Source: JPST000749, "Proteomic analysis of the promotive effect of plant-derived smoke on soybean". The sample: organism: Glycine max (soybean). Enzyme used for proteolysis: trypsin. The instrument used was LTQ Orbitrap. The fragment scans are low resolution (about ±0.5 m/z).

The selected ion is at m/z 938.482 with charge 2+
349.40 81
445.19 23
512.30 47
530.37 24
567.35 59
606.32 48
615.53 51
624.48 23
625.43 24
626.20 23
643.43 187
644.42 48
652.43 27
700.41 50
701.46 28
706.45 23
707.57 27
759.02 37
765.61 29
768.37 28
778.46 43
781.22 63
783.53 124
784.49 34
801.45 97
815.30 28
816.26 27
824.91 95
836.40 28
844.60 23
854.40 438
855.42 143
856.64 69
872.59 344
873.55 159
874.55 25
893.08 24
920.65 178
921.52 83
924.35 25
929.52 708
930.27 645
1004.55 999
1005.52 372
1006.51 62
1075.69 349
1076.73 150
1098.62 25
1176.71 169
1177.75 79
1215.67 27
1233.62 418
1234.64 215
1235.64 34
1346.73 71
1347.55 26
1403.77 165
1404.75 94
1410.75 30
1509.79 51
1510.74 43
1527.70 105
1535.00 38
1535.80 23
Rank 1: MPLMGLGTAPEATSAVTTK (99%)
PTMs: none; Calculated monoisotopic mass: 1874.9482 Da; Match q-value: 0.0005; Residues the ladder does not order: M1-P2, P10-E11, S14-V16, T17-K19
Peak assignments: y3 at 349.40; b5-H2O at 512.30; b5 at 530.37; y6 at 606.32; b6-H2O at 625.43; b6 at 643.43; b6 isotope at 644.42; b7 at 700.41; b7 isotope at 701.46; y7 at 707.57; y8 at 778.46; b8-H2O at 783.53; b8-H2O isotope at 784.49; b8 at 801.45; y17^2 at 824.91; b9-H2O at 854.40; b9-H2O isotope at 855.42; b9 at 872.59; b9 isotope at 873.55; precursor-H2O^2 at 929.52; y10 at 1004.55; y10 isotope at 1005.52; y11 at 1075.69; y11 isotope at 1076.73; b11 at 1098.62; y12 at 1176.71; y12 isotope at 1177.75; y13-H2O at 1215.67; y13 at 1233.62; y13 isotope at 1234.64; y14 at 1346.73; y14 isotope at 1347.55; y15 at 1403.77; y15 isotope at 1404.75; b15-H2O at 1410.75; b16-H2O at 1509.79; b16-H2O isotope at 1510.74; b16 at 1527.70; y16 at 1535.00; y16 isotope at 1535.80